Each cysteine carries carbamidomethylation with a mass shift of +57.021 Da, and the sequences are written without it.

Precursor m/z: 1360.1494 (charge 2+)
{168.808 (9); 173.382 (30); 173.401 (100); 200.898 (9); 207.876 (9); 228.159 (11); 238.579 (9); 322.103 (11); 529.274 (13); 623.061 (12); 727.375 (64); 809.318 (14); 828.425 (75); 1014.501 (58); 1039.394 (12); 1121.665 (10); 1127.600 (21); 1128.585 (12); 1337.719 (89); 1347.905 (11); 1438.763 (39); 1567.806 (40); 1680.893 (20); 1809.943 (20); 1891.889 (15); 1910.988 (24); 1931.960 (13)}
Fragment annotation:
529.274	y5
727.375	y7
828.425	y8
1014.501	y9
1127.600	y10
1337.719	y12
1438.763	y13
1567.806	y14
1680.893	y15
1809.943	y16
1910.988	y17
809.318	b7
1039.394	b9
1891.889	b16
First choice: SMEEQGFTEIETPLLWTPTPEGAR
ID confidence: probable
Modifications: none
Chemical formula: C120H183N29O41S
Precursor mass error: -0.2 ppm
Intensity explained: 67%
Protein match: Aspartate--tRNA(Asp/Asn) ligase (aspS, A0A0D8FR63)
Taxon: Ferrimicrobium acidiphilum
Observed mass: 2718.284 Da
Order taken from the database: S1-F7, P13-L14, P18-T19, P20-R24

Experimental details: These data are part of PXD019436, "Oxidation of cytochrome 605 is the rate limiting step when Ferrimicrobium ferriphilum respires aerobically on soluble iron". organism=Ferrimicrobium acidiphilum DSM 19497. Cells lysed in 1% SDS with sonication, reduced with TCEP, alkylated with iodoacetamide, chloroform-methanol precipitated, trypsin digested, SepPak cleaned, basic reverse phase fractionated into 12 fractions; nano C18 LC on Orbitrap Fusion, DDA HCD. The enzyme used for digestion was trypsin. MS/MS on Orbitrap Fusion, fragmentation by HCD.